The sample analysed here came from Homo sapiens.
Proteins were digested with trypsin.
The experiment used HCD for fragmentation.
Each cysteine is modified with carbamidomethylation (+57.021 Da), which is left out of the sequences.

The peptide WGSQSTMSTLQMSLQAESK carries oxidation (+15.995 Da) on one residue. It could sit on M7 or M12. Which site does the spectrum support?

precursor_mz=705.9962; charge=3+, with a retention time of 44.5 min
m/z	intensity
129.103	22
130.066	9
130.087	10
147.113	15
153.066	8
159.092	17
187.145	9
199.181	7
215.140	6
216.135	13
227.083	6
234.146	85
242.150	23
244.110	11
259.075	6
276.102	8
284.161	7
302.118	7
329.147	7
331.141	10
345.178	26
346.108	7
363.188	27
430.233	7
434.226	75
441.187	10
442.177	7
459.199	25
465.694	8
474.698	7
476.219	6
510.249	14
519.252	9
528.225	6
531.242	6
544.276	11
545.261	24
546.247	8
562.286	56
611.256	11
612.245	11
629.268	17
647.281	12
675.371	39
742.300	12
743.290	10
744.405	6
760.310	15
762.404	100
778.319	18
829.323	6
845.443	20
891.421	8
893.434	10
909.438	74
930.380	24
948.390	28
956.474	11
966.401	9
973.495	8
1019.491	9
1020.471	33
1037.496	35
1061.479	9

The fragment evidence, b7 at 778.319, y8 at 909.438 and y9 at 1037.496, agrees with M12 but not with M7. The site of modification is M12; the peptide is WGSQSTMSTLQM[Oxidation]SLQAESK.

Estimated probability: 98%
Matched peaks: [(129.103, "y1-H2O"), (130.087, "y1-NH3"), (147.113, "y1"), (159.092, "W immonium"), (187.145, "int. TL-CO"), (215.140, "int. TL"), (216.135, "y2-H2O"), (234.146, "y2"), (242.150, "int. LQ"), (244.110, "b2"), (276.102, "int. QM[Oxidation]"), (329.147, "int. QAE"), (331.141, "b3"), (345.178, "y3-H2O"), (363.188, "y3"), (430.233, "int. STLQ"), (434.226, "y4"), (441.187, "b4-H2O"), (442.177, "b4-NH3"), (459.199, "b4"), (476.219, "int. LQM[Oxidation]S"), (510.249, "y9-H2O++"), (519.252, "y9++"), (528.225, "b5-H2O"), (544.276, "y5-H2O"), (545.261, "y5-NH3"), (562.286, "y5"), (629.268, "b6-H2O"), (647.281, "b6"), (675.371, "y6"), (760.310, "b7-H2O"), (762.404, "y7"), (778.319, "b7"), (845.443, "y8-CH4SO"), (891.421, "y8-H2O"), (909.438, "y8"), (948.390, "b9-H2O"), (966.401, "b9"), (973.495, "y9-CH4SO"), (1019.491, "y9-H2O"), (1020.471, "y9-NH3"), (1037.496, "y9"), (1061.479, "b10-H2O")]